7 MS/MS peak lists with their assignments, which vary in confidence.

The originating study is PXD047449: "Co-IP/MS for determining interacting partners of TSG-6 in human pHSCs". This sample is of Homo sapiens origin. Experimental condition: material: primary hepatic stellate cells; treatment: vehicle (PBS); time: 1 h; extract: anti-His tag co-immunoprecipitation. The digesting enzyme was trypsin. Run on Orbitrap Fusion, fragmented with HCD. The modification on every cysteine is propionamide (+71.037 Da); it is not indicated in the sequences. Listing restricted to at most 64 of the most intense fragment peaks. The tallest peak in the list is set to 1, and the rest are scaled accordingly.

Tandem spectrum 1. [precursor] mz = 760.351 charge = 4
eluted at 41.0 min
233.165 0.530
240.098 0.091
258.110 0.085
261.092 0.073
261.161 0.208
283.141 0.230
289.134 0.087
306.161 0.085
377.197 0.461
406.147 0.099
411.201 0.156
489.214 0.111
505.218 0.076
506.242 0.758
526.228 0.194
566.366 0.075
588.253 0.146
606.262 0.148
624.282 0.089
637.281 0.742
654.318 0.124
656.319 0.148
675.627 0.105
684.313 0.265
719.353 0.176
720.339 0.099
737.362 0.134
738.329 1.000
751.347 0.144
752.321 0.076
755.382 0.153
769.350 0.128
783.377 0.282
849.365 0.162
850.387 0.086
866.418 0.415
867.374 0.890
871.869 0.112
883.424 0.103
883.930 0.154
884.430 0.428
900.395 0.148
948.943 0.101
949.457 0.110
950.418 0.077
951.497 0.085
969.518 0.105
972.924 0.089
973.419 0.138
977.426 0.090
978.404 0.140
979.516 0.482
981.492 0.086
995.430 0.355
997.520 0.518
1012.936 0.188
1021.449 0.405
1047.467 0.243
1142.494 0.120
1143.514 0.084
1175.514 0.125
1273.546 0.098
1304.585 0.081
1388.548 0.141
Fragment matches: y2 = 306.161, y3 = 377.197, y4 = 506.242, y5 = 637.281, y6 = 738.329, y7 = 867.374, y8 = 995.430, y9 = 1142.494, y10 = 1273.546, y11 = 1388.548, y16^2 = 972.924, y17^2 = 1021.449, y22^3 = 850.387, b2 = 261.161, b6 = 684.313, b7 = 783.377, b8 = 884.430, b9 = 997.520, b16^2 = 883.424, b17^2 = 948.943, y2-NH3 = 289.134, y4-NH3 = 489.214, y7-H2O = 849.365, y8-H2O = 977.426, y8-NH3 = 978.404, y14-NH3^2 = 871.869, y17-NH3^2 = 1012.936, b8-H2O = 866.418, b9-H2O = 979.516, a2 = 233.165, a6 = 656.319, a7 = 755.382, a9 = 969.518, internal QE-H2O = 240.098, internal QE = 258.110, internal ME = 261.092, internal PGQ = 283.141, internal PGQQ = 411.201, internal PGQQD = 526.228, b16^2 13C = 883.930, y16^2 13C = 973.419
Leading candidate: FLS[+27.9949]NGHVTIPGQQDKDMFQETMEAMR, probability 45%; else FLSNGHVT[+27.9949]IPGQQDKDMFQETMEAMR, probability 25%; else [+27.9949]-FLSNGHVTIPGQQDKDMFQETMEAMR, probability 15%
Too few site-determining ions to place the modification firmly.

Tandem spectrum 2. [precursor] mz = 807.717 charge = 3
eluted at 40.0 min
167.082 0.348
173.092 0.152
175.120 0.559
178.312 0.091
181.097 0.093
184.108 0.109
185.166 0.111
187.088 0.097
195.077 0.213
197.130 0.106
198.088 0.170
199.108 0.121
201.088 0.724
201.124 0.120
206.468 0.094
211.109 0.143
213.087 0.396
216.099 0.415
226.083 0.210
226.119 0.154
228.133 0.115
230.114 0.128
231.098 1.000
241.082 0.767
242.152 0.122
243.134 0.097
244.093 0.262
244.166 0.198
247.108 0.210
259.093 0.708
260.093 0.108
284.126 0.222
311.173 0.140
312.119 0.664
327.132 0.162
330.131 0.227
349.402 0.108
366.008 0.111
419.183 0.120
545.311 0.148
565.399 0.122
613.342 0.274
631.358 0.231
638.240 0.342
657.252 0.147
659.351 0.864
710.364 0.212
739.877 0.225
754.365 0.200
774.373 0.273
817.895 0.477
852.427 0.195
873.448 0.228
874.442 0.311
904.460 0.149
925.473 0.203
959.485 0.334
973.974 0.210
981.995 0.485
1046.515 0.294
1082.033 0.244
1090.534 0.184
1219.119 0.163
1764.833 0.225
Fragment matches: y1 = 175.120, y5 = 545.311, y6 = 659.351, y7 = 774.373, y8 = 873.448, y12^2 = 710.364, y14^2 = 817.895, y15^2 = 874.442, y17^2 = 981.995, y18^2 = 1046.515, y19^2 = 1082.033, b2 = 259.093, b3 = 330.131, b2-H2O = 241.082, b3-H2O = 312.119, b6-NH3 = 657.252, a2 = 231.098, internal EA-CO = 173.092, internal NT-H2O = 198.088, internal EA = 201.088, internal NT = 216.099, internal EN-H2O = 226.083, internal LQ = 242.152, internal EN = 244.093
Leading candidate: EEAENTLQSFRQDVDNAS[+27.9949]LAR, probability 85%; else something unlisted, probability 15%

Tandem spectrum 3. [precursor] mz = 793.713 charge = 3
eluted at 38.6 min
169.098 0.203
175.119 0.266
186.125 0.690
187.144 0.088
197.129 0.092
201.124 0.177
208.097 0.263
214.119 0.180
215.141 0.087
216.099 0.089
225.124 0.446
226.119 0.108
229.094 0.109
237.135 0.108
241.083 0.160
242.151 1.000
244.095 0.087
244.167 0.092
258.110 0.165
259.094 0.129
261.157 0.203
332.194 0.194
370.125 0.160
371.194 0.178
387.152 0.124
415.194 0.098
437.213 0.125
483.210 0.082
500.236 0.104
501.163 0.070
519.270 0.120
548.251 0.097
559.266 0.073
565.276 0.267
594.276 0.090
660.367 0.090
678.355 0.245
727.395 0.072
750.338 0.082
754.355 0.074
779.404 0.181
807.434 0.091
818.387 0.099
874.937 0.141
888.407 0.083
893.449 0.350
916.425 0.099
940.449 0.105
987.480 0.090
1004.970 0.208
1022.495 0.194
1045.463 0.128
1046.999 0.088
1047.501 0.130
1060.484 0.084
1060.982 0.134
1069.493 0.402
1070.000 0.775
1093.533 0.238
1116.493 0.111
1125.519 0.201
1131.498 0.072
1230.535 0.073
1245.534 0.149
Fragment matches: y1 = 175.119, y3 = 437.213, y4 = 565.276, y5 = 678.355, y6 = 779.404, y7 = 893.449, y8 = 1022.495, y9 = 1093.533, y12^2 = 754.355, y13^2 = 818.387, y14^2 = 874.937, y15^2 = 940.449, y16^2 = 1004.970, y17^2 = 1069.493, b2 = 242.151, b3 = 371.194, b4 = 500.236, y4-NH3 = 548.251, y17-H2O^2 = 1060.484, y17-NH3^2 = 1060.982, b2-NH3 = 225.124, b4-NH3 = 483.210, internal TL-CO = 187.144, internal TL-H2O = 197.129, internal TL = 215.141, internal NT = 216.099, internal EE-H2O = 241.083, internal EN = 244.095, internal QE = 258.110, internal EE = 259.094, internal QEE = 387.152, internal REE = 415.194, y17^2 13C = 1070.000
Leading candidate: LQEEMLQREEAENTLQS[+27.9949]FR, probability 90%

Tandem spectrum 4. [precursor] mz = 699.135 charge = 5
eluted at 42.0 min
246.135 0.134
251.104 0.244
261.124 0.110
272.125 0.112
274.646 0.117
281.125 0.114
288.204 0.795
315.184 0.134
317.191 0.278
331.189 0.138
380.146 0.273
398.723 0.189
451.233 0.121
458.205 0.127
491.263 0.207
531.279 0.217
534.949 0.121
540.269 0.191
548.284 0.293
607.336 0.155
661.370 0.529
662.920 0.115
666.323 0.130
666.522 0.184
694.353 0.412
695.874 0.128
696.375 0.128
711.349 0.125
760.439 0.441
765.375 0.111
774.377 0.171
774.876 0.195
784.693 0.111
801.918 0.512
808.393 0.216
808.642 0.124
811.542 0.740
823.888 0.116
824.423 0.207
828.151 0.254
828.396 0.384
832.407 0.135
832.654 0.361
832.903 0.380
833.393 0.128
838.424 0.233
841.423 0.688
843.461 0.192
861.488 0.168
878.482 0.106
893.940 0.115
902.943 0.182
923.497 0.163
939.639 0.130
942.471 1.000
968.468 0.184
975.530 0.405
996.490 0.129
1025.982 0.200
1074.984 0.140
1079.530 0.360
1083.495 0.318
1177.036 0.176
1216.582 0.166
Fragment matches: y2 = 288.204, y5 = 694.353, y6 = 841.423, y7 = 942.471, y8 = 1079.530, y8^2 = 540.269, y9 = 1216.582, y11^2 = 774.377, y12^2 = 838.424, y13^2 = 902.943, y14^2 = 968.468, y15^2 = 1025.982, y16^2 = 1083.495, y26^5 = 666.522, b2 = 261.124, y11-H2O^2 = 765.375, y13-H2O^2 = 893.940, y16-NH3^2 = 1074.984, y11^2 13C = 774.876
Leading candidate: YPIEHGIVTNW[+15.9949]DDMEKIW[+31.9898]HHTFYNELR, probability 30%; else YPIEH[+15.9949]GIVTNWDDMEKIW[+31.9898]HHTFYNELR, probability 5%; else something unlisted, probability 65%
Too few site-determining ions to place the modification firmly.

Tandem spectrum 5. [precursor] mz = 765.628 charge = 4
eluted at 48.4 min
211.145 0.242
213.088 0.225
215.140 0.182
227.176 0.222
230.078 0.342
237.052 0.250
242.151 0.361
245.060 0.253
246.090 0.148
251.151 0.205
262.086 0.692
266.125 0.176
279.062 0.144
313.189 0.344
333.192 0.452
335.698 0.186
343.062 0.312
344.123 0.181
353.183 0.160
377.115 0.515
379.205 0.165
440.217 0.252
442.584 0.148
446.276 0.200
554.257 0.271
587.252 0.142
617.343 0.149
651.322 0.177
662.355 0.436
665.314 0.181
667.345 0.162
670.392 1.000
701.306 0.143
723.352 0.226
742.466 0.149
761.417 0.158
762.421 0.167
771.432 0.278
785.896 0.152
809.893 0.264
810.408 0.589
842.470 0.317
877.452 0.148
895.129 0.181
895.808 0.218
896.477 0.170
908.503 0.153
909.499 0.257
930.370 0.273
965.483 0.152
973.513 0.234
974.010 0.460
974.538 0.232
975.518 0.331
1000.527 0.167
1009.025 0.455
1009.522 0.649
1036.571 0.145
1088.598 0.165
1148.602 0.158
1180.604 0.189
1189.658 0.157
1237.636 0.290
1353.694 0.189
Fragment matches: y2 = 333.192, y3 = 446.276, y5 = 662.355, y6 = 761.417, y7 = 908.503, y8 = 1036.571, y11 = 1353.694, y13^2 = 809.893, y16^2 = 973.513, y17^2 = 1009.025, y23^3 = 895.129, b2 = 262.086, b3 = 377.115, b5 = 587.252, b6 = 701.306, b8 = 930.370, y17-NH3^2 = 1000.527, b2-NH3 = 245.060, internal NDN = 344.123, internal DPLN = 440.217, internal PLNDN = 554.257, internal PLNDNI = 667.345, y16^2 13C = 974.010, y17^2 13C = 1009.522
Leading candidate: NM[+15.9949]DPLNDNIATLLHQSS[+27.9949]DKFVSELWK, probability 40%; else NM[+15.9949]DPLNDNIATLLHQS[+27.9949]SDKFVSELWK, probability 40%; else NM[+15.9949]DPLNDNIATLLHQSSDK[+27.9949]FVSELWK, probability 10%; else something unlisted, probability 10%
Too few site-determining ions to place the modification firmly.

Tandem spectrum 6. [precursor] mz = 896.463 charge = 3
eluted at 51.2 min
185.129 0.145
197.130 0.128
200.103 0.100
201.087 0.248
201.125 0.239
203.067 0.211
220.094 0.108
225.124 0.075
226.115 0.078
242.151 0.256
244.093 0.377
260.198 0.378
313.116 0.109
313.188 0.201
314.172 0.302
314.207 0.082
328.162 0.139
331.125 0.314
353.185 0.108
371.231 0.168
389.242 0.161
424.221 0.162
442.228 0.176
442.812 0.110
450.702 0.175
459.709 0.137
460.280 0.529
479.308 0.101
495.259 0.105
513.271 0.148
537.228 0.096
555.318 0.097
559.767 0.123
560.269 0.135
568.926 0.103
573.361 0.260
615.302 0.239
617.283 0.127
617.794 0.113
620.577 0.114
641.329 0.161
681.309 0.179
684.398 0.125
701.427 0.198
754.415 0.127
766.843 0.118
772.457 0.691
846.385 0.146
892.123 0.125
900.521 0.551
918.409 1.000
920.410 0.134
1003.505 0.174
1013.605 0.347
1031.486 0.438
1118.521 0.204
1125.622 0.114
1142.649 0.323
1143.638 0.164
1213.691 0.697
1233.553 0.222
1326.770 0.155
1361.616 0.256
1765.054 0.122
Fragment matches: y2 = 260.198, y3 = 389.242, y4 = 460.280, y5 = 573.361, y6 = 701.427, y7 = 772.457, y8 = 900.521, y9 = 1013.605, y10 = 1142.649, y11 = 1213.691, y12 = 1326.770, b2 = 314.207, b5 = 615.302, b8 = 918.409, b8^2 = 459.709, b9 = 1031.486, b10 = 1118.521, b10^2 = 559.767, b11 = 1233.553, b11^2 = 617.283, b12 = 1361.616, b12^2 = 681.309, y3-H2O = 371.231, y6-NH3 = 684.398, y10-NH3 = 1125.622, b8-H2O^2 = 450.702, a9 = 1003.505, internal IA = 185.129, internal QA = 200.103, internal AE = 201.087, internal LS = 201.125, internal DS = 203.067, internal QI = 242.151, internal DQ = 244.093, internal SDQ-H2O = 313.116, internal QIA = 313.188, internal IAE = 314.172, internal QAQ = 328.162, internal SDQ = 331.125, b10^2 13C = 560.269
Leading candidate: K[+72.0211]LEGDSTDLSDQIAELQAQIAELK, probability 30%; else something unlisted, probability 70%

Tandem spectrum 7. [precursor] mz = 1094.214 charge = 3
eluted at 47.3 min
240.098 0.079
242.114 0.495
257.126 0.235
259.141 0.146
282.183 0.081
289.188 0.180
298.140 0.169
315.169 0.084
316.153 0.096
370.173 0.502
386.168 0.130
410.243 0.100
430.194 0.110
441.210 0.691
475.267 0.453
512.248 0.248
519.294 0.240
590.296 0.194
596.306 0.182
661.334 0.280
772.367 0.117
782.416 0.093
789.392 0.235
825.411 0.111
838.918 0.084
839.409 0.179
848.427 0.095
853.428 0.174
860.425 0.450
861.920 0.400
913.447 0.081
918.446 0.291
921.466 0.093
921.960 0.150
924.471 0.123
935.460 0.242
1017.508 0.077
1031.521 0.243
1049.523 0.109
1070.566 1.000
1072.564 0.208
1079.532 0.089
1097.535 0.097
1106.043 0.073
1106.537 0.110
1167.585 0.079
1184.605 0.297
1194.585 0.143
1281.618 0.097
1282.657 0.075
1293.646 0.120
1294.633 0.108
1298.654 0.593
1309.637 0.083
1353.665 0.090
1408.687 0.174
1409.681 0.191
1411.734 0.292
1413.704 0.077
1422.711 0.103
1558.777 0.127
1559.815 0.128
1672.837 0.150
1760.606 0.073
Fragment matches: no ion series assigned
Leading candidate: unassigned